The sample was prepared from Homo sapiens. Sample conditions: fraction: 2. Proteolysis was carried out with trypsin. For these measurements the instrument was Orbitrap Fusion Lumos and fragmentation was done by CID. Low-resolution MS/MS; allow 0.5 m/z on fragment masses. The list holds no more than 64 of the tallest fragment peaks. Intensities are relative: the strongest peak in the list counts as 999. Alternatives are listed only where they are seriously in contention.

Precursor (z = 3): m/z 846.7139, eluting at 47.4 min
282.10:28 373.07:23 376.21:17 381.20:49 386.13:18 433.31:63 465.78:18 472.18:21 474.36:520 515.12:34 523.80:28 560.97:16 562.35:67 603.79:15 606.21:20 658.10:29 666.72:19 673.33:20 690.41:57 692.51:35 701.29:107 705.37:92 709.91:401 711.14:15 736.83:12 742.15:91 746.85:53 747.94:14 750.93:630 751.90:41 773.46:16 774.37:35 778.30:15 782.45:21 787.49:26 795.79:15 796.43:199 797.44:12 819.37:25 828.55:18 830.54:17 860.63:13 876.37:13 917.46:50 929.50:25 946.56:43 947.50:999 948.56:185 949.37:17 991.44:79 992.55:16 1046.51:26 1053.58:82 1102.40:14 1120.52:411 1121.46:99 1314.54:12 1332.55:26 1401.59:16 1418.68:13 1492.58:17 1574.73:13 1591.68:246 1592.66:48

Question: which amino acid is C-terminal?
Lysine (K).

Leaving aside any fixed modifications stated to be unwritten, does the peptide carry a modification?
Yes, the peptide bears a TMT 6/10/11-plex tag on the N-terminus, carbamidomethylation on C2, carbamidomethylation on C11, carbamidomethylation on C14 and a TMT 6/10/11-plex tag on K18.

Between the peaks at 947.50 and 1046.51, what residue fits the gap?
Measured gap 99.01 versus residue mass 99.07: a match to valine (V).

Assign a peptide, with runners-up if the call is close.
[TMT6plex]-DC[Carbamidomethyl]TVNGDEPDC[Carbamidomethyl]VPC[Carbamidomethyl]QEGK[TMT6plex]
Assignment confidence: 99%

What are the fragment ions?
433.31 -> y2, 562.35 -> y3, 690.41 -> y4, 947.50 -> y6, 474.36 -> y6^2, 1046.51 -> y7, 523.80 -> y7^2, 1418.68 -> y10, 709.91 -> y10^2, 774.37 -> y11^2, 917.46 -> y14^2, 606.21 -> b3, 705.37 -> b4, 819.37 -> b5, 876.37 -> b6, 991.44 -> b7, 1120.52 -> b8, 1332.55 -> b10, 1492.58 -> b11, 746.85 -> b11^2, 1591.68 -> b12, 796.43 -> b12^2, 1053.58 -> b16^2, 929.50 -> y6-H2O, 787.49 -> b12-H2O^2, 701.29 -> y10-NH3^2 or y10-H2O^2, 948.56 -> y6+i, 992.55 -> b7+i, 1121.46 -> b8+i, 1592.66 -> b12+i

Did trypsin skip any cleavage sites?
No missed sites.

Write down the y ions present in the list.
y2, y3, y4, y6, y7, y10, y11 and y14.

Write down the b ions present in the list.
b3, b4, b5, b6, b7, b8, b10, b11, b12 and b16.

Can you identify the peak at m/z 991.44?
Assignment for m/z 991.44: b7, i.e. the first 7 residues (DCTVNGD), charge 1+.